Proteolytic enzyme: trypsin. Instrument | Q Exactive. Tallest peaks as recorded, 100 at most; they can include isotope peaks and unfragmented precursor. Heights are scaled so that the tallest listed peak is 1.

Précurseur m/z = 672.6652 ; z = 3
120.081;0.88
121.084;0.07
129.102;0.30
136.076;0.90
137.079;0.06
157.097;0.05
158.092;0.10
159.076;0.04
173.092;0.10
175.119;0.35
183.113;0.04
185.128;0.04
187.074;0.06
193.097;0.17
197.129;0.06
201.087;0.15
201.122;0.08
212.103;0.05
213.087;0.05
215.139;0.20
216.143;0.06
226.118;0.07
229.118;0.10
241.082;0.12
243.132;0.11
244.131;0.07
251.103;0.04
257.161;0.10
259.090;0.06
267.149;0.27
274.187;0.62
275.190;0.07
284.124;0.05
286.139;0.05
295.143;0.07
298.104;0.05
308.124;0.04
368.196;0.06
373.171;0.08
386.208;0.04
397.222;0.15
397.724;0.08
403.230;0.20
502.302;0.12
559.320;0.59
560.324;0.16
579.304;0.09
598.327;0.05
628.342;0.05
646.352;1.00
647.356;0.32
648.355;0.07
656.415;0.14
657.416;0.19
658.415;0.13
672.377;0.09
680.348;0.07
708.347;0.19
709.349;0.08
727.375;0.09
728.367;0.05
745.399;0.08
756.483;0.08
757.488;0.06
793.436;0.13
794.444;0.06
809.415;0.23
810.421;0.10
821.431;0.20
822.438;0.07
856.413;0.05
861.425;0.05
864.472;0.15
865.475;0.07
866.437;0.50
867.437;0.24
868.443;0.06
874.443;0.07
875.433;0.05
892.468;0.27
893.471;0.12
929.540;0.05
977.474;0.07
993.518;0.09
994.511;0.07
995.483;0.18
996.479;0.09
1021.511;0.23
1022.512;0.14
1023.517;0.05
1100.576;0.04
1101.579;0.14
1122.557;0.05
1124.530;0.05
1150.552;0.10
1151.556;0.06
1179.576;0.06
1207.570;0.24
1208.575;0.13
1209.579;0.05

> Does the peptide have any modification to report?
None to report.

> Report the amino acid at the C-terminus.
Arginine (R)

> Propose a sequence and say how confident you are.
  FFQRELAEEGYSGVEVR (prob. 99%)

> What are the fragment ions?
120.081	imm(F)
121.084	imm(F) isotope
129.102	internal-GV-CO
136.076	imm(Y)
137.079	imm(Y) isotope
157.097	internal-GV
158.092	y1-NH3
173.092	internal-AE-CO
175.119	y1
185.128	internal-LA
201.087	internal-AE
201.122	internal-VE-CO
215.139	internal-EL-CO
216.143	internal-EL-CO isotope
226.118	internal-SGV-H2O
229.118	internal-VE
241.082	internal-EE-H2O
243.132	internal-EL
244.131	internal-SGV
251.103	internal-YS
257.161	y2-NH3
259.090	internal-EE
267.149	a2
274.187	y2
275.190	y2 isotope
286.139	internal-GVE
295.143	b2
308.124	internal-GYS
373.171	internal-SGVE
403.230	y3
502.302	y4
559.320	y5
560.324	y5 isotope
579.304	b4
628.342	y6-H2O
646.352	y6
647.356	y6 isotope
648.355	y6 2nd isotope
680.348	a5
708.347	b5
709.349	b5 isotope
793.436	a6
794.444	a6 isotope
809.415	y7
810.421	y7 isotope
821.431	b6
822.438	b6 isotope
861.425	y15++
864.472	a7
865.475	a7 isotope
866.437	y8
867.437	y8 isotope
868.443	y8 2nd isotope
875.433	b7-NH3
892.468	b7
893.471	b7 isotope
977.474	y9-H2O
993.518	a8
995.483	y9
996.479	y9 isotope
1021.511	b8
1022.512	b8 isotope
1023.517	b8 2nd isotope
1122.557	a9
1124.530	y10
1150.552	b9
1151.556	b9 isotope
1179.576	a10
1207.570	b10
1208.575	b10 isotope
1209.579	b10 2nd isotope

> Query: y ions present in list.
y1, y2, y3, y4, y5, y6, y7, y8, y9, y10 and y15.